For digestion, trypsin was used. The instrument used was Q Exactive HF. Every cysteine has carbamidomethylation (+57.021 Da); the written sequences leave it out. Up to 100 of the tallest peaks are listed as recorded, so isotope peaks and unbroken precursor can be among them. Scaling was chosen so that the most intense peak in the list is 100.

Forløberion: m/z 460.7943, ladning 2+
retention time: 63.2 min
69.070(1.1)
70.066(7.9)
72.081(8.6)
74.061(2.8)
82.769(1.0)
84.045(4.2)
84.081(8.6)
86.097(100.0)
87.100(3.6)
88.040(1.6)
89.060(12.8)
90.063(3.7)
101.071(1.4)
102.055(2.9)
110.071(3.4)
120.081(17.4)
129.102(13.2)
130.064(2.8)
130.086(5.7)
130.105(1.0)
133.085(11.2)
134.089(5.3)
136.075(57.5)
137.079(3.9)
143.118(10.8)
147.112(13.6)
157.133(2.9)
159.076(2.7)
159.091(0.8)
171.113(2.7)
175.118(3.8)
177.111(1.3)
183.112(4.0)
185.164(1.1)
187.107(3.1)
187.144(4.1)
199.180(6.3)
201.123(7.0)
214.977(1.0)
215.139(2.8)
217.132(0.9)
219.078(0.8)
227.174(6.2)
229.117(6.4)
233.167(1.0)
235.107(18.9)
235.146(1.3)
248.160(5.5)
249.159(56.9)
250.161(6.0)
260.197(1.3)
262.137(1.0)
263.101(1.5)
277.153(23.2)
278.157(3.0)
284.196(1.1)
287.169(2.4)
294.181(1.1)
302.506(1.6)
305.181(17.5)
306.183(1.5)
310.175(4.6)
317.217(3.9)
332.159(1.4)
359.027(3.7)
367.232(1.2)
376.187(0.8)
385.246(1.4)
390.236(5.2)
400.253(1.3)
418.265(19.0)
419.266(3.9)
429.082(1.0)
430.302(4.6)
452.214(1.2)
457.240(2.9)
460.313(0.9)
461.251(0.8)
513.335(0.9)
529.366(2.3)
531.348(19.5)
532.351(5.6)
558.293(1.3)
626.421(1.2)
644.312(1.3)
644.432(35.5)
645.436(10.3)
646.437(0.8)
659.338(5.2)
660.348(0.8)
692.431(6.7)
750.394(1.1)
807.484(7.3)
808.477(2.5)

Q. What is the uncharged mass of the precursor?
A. Computed: 919.574 Da. Method: (m/z − 1.00728) × 2.

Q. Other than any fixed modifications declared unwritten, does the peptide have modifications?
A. No, nothing to report.

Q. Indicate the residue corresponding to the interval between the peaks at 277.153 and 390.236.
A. Spacing 113.083 -> leucine or isoleucine (L/I), residue mass 113.084.

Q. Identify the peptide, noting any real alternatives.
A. LYILIGTK (0.99)

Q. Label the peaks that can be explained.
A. 74.061: Imm-T; 84.081: Imm-K-NH3; 86.097: Imm-L/I; 87.100: Imm-L/I M+1; 129.102: y1-H2O; 130.086: y1-NH3; 130.105: y1-H2O M+1; 136.075: Imm-Y; 137.079: Imm-Y M+1; 143.118: int(IG-CO); 147.112: y1; 159.076: int(GT); 171.113: int(IG); 199.180: int(IL-CO); 201.123: y4-NH3(2+); 227.174: int(IL); 248.160: y2; 249.159: a2; 250.161: a2 M+1; 277.153: b2; 278.157: b2 M+1; 284.196: int(LIG); 287.169: y3-H2O; 305.181: y3; 306.183: y3 M+1; 385.246: int(LIGT); 390.236: b3; 400.253: y4-H2O; 418.265: y4; 419.266: y4 M+1; 513.335: y5-H2O; 531.348: y5; 532.351: y5 M+1; 626.421: y6-H2O; 644.432: y6; 645.436: y6 M+1; 646.437: y6 M+2

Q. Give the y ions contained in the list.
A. y1, y2, y3, y4, y5 and y6.